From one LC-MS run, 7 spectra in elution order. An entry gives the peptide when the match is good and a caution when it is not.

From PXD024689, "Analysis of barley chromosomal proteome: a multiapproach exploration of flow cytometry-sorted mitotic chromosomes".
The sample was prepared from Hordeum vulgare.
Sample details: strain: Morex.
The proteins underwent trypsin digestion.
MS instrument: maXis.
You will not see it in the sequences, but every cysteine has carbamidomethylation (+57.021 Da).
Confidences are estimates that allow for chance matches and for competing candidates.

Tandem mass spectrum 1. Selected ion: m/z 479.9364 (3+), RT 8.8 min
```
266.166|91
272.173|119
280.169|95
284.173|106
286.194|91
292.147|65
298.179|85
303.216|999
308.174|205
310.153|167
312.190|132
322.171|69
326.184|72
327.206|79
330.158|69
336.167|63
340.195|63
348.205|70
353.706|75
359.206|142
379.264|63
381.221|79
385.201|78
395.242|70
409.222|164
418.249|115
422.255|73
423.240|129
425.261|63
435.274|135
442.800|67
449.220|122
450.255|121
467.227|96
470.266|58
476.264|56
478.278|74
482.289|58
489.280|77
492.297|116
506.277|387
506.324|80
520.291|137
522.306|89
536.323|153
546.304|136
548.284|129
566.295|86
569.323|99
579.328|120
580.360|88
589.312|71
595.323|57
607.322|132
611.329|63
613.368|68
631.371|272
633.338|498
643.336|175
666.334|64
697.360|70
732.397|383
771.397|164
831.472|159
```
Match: SPLTAHVVSGADKR (99%)
Annotation:
280.169: b3-H2O
286.194: y2-NH3
298.179: b3
303.216: y2
308.174: int(AHV)
310.153: int(TAH)
353.706: b7++
381.221: b4-H2O
409.222: int(TAHV)
418.249: y3
423.240: int(LTAH)
470.266: b5
476.264: y9-NH3++
489.280: y4
520.291: y10++
546.304: y5
579.328: a6
589.312: b6-H2O
607.322: b6
633.338: y6
732.397: y7
831.472: y8

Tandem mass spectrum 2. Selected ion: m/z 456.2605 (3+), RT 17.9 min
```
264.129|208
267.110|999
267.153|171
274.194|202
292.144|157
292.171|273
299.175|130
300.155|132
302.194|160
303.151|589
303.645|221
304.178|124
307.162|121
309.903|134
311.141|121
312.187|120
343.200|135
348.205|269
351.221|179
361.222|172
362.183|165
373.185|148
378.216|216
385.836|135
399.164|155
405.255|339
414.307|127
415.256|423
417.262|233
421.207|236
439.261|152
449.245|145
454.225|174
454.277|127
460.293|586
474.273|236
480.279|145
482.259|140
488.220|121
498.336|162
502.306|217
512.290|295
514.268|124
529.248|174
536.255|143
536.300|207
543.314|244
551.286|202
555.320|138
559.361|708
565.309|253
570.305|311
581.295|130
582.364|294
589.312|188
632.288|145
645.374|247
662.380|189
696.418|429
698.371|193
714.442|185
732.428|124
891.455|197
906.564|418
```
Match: EHPPPLHVVSVR (99%)
Annotation:
267.110: b2
274.194: y2
348.205: int(PLH)
361.222: y3
405.255: y7++
460.293: y4
502.306: y9++
559.361: y5
696.418: y6
906.564: y8

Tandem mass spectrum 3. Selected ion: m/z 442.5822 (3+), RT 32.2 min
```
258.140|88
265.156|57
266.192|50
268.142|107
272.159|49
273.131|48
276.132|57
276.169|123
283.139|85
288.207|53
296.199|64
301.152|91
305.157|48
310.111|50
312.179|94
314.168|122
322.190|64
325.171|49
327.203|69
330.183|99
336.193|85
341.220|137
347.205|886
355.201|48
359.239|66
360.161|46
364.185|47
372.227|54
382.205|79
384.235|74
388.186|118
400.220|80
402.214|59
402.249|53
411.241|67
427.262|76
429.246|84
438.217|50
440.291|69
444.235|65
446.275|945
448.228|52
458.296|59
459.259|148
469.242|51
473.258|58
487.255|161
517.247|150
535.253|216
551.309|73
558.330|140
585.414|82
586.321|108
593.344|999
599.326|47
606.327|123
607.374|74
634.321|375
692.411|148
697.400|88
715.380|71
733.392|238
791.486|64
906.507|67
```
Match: YINAFVATSIAR (60%); else other (40%)
Annotation:
265.156: y5-H2O++
359.239: y3
429.246: y4-NH3
446.275: y4
459.259: y9-H2O++

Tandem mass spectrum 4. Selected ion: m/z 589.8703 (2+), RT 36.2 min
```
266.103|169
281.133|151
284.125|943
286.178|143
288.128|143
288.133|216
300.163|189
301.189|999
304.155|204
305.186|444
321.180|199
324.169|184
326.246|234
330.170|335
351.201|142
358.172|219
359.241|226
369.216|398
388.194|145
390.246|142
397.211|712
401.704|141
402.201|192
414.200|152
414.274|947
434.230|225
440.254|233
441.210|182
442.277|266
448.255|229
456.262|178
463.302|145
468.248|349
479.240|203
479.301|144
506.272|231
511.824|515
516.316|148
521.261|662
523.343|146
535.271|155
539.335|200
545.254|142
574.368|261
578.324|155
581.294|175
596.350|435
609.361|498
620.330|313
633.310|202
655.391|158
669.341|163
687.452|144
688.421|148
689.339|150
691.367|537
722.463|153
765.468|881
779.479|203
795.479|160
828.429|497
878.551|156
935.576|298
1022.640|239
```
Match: GVPLRIEIGPK (98%)
Annotation:
301.189: y3
397.211: int(EIGP)
414.274: y4
463.302: y8++
511.824: y9++
523.343: b5
722.463: int(PLRIEI)
765.468: b7
795.479: y7-NH3
878.551: b8
935.576: b9
1022.640: y9

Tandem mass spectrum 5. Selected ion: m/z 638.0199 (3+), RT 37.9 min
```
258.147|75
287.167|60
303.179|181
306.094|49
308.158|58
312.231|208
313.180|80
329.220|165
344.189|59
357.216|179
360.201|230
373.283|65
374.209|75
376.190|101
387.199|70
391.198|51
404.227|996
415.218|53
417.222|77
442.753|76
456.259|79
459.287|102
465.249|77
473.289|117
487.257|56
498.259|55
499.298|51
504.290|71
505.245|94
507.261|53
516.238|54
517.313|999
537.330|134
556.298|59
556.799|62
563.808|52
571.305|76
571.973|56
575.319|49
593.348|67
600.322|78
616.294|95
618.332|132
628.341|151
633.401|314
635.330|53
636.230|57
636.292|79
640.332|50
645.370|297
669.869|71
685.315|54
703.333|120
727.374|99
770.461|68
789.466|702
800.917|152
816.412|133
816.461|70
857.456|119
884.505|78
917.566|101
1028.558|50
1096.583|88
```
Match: VVIFDKNPDNHPYLLK (99%)
Annotation:
312.231: b3
373.283: y3
442.753: y7++
571.973: y14+++
633.401: y5
640.332: b11++
669.869: y11++
727.374: y12++
770.461: y6
800.917: y13++
816.461: b7
857.456: y14++
884.505: y7
1028.558: b9
1096.583: y9

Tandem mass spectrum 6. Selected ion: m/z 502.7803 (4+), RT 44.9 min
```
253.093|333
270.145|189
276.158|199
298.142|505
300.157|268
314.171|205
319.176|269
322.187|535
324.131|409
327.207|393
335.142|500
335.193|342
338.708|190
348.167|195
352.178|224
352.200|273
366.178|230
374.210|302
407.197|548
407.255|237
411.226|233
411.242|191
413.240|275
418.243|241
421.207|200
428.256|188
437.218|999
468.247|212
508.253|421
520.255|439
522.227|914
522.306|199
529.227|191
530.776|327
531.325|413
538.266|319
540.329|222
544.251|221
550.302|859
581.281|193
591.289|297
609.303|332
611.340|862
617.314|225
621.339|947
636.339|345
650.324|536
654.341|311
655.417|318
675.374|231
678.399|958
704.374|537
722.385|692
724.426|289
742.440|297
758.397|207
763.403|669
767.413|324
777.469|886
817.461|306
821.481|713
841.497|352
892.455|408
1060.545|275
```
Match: LILAHDLATPAELKDMEK (90%)
Annotation:
276.158: y2
407.197: y3
522.227: y4
530.776: y9++
621.339: b17+++
650.324: y5
763.403: y6
892.455: y7
1060.545: y9

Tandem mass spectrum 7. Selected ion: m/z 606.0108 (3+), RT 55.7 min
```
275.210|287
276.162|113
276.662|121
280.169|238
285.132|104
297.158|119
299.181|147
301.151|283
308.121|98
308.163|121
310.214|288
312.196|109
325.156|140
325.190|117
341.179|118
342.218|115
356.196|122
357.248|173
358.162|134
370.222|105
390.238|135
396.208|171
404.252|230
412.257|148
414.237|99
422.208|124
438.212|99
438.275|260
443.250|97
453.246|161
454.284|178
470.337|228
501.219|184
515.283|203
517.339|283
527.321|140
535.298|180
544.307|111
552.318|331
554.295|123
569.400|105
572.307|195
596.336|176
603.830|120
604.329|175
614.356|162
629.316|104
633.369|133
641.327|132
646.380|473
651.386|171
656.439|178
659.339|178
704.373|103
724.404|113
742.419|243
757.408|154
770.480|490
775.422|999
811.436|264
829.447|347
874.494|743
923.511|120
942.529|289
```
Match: GIDKTVQSLVEELEKK (99%)
Annotation:
275.210: y2
358.162: int(VEE)
404.252: y3
414.237: b4
501.219: int(EELE)
515.283: b5
517.339: y4
596.336: b6-H2O
614.356: b6
646.380: y5
724.404: b7-H2O
742.419: b7
757.408: y6-H2O
775.422: y6
811.436: b8-H2O
829.447: b8
874.494: y7
942.529: b9